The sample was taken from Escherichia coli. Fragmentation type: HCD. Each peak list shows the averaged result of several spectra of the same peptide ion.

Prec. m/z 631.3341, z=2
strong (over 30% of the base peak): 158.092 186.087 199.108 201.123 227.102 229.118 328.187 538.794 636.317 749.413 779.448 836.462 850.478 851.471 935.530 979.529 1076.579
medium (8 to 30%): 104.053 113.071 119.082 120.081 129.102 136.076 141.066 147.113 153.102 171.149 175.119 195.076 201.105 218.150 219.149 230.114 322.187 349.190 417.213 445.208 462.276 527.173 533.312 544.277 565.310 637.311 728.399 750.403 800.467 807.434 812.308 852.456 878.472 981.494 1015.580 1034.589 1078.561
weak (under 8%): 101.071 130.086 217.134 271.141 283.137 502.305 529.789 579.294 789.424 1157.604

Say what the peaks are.
* 147.113 = y1 +K
* 218.150 = y2 +A
* 349.190 = y3 +M
* 462.276 = y4 +L
* 533.312 = y5 +A
* 779.448 = y7 +FV
* 850.478 = y8 +A
* 979.529 = y9 +E
* 1076.579 = y10 +P
* 538.794 = y10++
* 186.087 = b2 +NA
* 283.137 = b3 +P
* 129.102 = y1-H2O
* 130.086 = y1-NH3
* 201.123 = y2-NH3
* 529.789 = y10-H2O++
* 565.310 = y11-H2O++
* 158.092 = a2
* 445.208 = int. PEAF
* 544.277 = int. PEAFV
* 104.053 = immonium M
* 120.081 = immonium F
* 851.471 = y8 isotope

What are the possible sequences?
NAPEAFVALMAK - firm, 99%